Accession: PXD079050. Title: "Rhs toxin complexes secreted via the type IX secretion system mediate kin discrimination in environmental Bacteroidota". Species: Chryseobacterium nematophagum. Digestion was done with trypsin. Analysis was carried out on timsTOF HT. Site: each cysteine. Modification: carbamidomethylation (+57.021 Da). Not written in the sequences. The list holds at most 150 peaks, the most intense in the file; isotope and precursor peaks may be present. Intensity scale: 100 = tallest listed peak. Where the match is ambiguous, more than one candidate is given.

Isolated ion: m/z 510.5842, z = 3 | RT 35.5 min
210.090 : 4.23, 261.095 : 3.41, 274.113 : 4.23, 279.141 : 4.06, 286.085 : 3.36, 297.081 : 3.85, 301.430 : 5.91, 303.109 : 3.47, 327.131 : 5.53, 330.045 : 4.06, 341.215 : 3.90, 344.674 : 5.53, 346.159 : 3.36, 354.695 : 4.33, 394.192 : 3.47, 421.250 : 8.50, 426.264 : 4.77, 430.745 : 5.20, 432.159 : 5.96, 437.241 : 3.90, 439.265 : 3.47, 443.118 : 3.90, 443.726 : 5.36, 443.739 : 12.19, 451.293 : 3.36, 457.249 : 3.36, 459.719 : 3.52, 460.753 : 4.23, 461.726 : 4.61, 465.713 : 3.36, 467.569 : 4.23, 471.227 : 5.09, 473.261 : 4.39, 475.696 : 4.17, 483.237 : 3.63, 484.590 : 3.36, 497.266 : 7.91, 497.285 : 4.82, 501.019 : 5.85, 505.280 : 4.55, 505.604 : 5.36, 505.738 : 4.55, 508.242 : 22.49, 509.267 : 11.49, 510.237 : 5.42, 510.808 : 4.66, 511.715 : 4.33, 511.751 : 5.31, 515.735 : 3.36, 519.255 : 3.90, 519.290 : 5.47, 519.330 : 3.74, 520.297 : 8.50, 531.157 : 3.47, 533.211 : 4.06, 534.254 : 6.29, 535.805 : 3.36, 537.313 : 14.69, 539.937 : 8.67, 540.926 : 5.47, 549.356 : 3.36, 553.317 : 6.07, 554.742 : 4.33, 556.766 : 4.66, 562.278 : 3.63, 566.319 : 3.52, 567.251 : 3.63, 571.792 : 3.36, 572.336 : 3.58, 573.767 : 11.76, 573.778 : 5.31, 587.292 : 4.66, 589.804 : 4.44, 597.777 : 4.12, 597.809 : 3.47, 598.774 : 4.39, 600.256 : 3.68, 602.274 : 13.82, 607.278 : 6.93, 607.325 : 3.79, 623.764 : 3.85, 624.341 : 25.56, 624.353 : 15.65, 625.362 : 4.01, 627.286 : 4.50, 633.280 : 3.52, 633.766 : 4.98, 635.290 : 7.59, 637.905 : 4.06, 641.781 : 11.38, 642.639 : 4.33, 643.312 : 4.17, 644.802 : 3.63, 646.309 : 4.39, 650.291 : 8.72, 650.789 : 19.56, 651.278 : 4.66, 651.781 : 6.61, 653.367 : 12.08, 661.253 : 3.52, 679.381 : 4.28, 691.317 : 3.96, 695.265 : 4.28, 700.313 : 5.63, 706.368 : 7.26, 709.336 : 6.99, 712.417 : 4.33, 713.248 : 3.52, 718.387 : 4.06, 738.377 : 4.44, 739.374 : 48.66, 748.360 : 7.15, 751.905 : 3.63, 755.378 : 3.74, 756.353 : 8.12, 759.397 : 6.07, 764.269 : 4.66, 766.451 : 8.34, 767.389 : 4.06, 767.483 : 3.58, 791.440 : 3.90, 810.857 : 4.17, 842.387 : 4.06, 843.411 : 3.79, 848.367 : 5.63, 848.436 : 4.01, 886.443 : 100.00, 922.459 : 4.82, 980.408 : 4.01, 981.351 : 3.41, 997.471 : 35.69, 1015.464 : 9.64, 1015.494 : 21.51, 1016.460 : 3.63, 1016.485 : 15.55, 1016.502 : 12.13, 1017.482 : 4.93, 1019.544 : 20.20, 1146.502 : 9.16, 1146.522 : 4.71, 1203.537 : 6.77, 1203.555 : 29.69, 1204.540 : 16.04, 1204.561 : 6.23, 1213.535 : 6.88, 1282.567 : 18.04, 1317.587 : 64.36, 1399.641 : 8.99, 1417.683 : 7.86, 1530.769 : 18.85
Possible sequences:
  LVNGMEFDSSFKR, probability 0.99
Molecular formula: C67H104N18O21S
Matched intensity: 40%
Protein: peptidylprolyl isomerase (D1632_09790, A0A3M7LFE4)
Residues: 266-278
Observed mass: 1528.731 Da
Order not shown by the fragments: L1-V2, S10-R13
Peak labels: 303.11 = int NGM, 443.73 = y7++, 508.24 = y8++, 537.31 = y4, 573.77 = y9++, 602.27 = y10++, 607.33 = y5-NH3, 624.34 = y5, 627.29 = b6-NH3, 650.29 = y11-H2O++, 650.79 = y11-NH3++, 700.31 = y12-NH3++, 739.37 = y6, 886.44 = y7, 997.47 = y8-H2O, 1015.49 = y8, 1016.50 = y8 13C, 1146.52 = y9, 1203.56 = y10, 1204.56 = y10 13C, 1317.59 = y11, 1399.64 = y12-NH3